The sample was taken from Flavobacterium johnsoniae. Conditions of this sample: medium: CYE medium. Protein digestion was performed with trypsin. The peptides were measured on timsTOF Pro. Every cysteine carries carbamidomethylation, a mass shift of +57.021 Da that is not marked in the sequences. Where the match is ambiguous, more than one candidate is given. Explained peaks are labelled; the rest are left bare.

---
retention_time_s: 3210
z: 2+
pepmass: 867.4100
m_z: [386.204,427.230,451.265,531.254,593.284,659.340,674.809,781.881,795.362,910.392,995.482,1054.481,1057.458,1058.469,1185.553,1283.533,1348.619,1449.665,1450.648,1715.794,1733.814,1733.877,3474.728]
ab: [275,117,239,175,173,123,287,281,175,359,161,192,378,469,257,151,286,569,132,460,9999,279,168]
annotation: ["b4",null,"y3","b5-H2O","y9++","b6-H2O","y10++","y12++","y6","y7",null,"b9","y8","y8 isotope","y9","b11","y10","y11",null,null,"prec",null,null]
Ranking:
1) GNITYKFDDNDYLR (prob. 0.99)
Mods: none
Mass error: -0.1 ppm
Intensity explained: 92%
Bonds covered: 9 of 13
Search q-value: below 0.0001